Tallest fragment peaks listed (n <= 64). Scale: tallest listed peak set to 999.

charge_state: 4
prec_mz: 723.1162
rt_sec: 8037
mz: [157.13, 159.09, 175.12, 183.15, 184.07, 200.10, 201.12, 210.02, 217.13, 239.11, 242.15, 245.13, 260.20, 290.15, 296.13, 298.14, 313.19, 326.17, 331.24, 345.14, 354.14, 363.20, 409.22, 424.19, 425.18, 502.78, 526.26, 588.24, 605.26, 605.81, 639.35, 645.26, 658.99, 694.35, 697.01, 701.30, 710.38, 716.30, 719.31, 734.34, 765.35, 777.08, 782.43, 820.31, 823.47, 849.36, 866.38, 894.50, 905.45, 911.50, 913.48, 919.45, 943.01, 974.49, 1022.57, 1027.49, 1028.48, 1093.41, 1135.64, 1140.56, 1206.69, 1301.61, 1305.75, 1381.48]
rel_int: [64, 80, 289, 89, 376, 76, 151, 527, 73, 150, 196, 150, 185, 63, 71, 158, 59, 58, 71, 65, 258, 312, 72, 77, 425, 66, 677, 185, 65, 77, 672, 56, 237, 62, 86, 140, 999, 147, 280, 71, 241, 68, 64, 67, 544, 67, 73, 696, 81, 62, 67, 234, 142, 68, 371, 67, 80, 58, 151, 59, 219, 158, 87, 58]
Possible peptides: {"QQNAYGGFSSTQDTVVALQALALYSTR": "firm"}
Theoretical neutral mass: 2888.4305 Da
Intensity explained: 63%
Cleavages seen: 14 of 26
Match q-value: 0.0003
Neutral mass: 2888.436 Da
Order not fixed by the main ion series: Q1-Y5, S9-V15, S25-T26
Ions assigned:
175.12	y1
200.10	int QA
201.12	int TV
239.11	b2-18
242.15	int LQ
313.19	int ALQ
345.14	int TQD
354.14	b3-17
363.20	y3
424.19	b4-18
425.18	b4-17
502.78	y9-18^2+
526.26	y4
588.24	b5-17
605.26	b5
639.35	y5
645.26	b6-17
701.30	b7-18
710.38	y6
719.31	b7
823.47	y7
849.36	b8-17
866.38	b8
894.50	y8
1022.57	y9
1135.64	y10
1206.69	y11
1305.75	y12

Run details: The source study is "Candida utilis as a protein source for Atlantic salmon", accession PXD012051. The sample was prepared from Salmo salar. Recorded for this sample: material: blood plasma. Proteolysis: trypsin. MS used: Q Exactive.